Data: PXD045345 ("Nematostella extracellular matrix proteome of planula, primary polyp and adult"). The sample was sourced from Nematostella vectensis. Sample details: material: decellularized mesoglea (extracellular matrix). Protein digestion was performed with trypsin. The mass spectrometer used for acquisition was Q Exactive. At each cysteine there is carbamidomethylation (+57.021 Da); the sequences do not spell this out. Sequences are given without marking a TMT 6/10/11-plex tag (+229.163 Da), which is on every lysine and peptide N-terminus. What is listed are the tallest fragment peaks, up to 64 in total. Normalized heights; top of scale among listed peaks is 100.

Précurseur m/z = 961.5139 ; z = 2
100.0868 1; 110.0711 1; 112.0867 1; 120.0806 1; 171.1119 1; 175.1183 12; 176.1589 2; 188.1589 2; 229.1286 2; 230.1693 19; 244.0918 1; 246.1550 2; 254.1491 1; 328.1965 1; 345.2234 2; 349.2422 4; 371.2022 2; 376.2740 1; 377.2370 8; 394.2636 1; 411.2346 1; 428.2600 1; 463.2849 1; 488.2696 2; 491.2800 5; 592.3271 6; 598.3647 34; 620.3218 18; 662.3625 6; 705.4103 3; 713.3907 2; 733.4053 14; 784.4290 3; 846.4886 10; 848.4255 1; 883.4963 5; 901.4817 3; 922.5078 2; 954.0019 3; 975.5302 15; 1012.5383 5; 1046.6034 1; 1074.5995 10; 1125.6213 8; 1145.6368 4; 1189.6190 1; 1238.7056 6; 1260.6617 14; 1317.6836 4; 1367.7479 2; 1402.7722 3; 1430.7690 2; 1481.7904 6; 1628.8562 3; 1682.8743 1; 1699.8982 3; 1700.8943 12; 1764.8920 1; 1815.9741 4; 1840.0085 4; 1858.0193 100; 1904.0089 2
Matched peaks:
112.09,immonium R-NH3
120.08,immonium F
175.12,y1
229.13,y2-NH3
230.17,whole tag
244.09,int(ADG)
246.16,y2
328.20,y3-NH3
345.22,y3
349.24,a1
377.24,b1
428.26,y4-CH4SO
463.28,a2
491.28,b2
592.33,a3
598.36,y6-CH4SO
620.32,b3
662.36,y6
705.41,a4
713.39,y7-CH4SO
733.41,b4
784.43,y8-CH4SO
846.49,b5
848.43,y8
883.50,y9-CH4SO
975.53,b6
1012.54,y10-CH4SO
1046.60,a7
1074.60,b7
1125.62,y11-CH4SO
1145.64,b8
1189.62,y11
1238.71,y12-CH4SO
1260.66,b9
1317.68,b10
1367.75,y13-CH4SO
1402.77,a11
1430.77,b11
1481.79,y14-CH4SO
Best match: FNEILEVADGIM[Oxidation]VAR, 99%
Modified residues: oxidation on M12 | Intensity explained: 61% | Protein's organism: Nematostella vectensis | Measured neutral mass: 1921.013 Da